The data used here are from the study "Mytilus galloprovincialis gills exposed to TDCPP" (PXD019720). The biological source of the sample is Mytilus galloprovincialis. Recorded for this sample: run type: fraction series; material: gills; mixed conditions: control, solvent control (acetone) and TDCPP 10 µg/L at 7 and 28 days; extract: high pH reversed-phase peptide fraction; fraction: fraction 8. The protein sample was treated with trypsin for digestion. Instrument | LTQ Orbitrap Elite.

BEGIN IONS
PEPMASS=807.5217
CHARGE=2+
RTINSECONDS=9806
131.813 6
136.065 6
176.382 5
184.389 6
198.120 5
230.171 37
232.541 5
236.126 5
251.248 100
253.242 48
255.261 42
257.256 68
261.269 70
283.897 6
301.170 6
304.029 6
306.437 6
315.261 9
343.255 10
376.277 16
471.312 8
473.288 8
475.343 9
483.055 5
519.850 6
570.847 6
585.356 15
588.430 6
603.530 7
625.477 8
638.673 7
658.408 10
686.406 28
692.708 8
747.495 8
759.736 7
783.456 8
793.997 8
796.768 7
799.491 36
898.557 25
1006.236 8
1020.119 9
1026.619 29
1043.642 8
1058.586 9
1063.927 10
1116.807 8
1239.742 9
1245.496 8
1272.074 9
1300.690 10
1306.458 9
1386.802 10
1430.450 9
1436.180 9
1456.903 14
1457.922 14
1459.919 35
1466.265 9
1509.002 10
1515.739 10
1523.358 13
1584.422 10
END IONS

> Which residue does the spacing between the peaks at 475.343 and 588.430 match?
A difference of 113.087 is observed; it matches leucine or isoleucine (L/I), residue mass 113.084.

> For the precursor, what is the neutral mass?
In daltons, 1613.029, from (m/z − 1.00728) × 2.

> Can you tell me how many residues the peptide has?
11 residues.

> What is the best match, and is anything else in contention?
[TMT6plex]-LGANTLVQLVK[TMT6plex] (very high, 99%)

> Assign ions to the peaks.
tag ion at 230.171; a1 at 315.261; b1 at 343.255; y1 at 376.277; b3 at 471.312; y2 at 475.343; b4 at 585.356; y3 at 588.430; a5 at 658.408; b5 at 686.406; b6 at 799.491; b7 at 898.557; b8 at 1026.619